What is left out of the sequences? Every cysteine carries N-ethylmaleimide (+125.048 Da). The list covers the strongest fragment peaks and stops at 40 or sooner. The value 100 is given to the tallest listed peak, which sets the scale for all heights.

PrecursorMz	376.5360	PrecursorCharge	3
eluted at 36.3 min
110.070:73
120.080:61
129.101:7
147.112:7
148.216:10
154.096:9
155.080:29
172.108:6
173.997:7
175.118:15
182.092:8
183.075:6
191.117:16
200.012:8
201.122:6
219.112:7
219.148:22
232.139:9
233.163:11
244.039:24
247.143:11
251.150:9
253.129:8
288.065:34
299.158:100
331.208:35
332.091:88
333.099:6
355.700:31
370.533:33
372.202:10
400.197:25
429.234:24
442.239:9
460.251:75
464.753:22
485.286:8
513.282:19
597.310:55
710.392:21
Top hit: QAAFLHEVGR - 0.99
Calculated mass: 1126.5883 Da
Precursor mass error: -1.9 ppm
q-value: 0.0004
Residues the ladder does not order: Q1-A2
Ion assignments:
299.158 → y5^2+
460.251 → y4
110.070 → imm H
120.080 → imm F
597.310 → y5
331.208 → y3
370.533 → prec-18^3+
355.700 → y6^2+
400.197 → b4-18
429.234 → y7^2+
464.753 → y8^2+
710.392 → y6
513.282 → b5-18
191.117 → internal-AF-28
175.118 → y1
251.150 → internal-LH
442.239 → y4-18
232.139 → y2
253.129 → b3-18
182.092 → b2-18
219.112 → internal-AF
183.075 → b2-17
172.108 → a2

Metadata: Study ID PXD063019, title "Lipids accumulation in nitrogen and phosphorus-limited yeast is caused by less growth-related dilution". Species in the dataset: Yarrowia lipolytica and Rhodotorula toruloides. Experimental condition: strain: IFO0880; material: cells; method: label-free data-dependent acquisition, Orbitrap Fusion Lumos. Peptides were produced with trypsin as the protease. Fragmentation mode: HCD.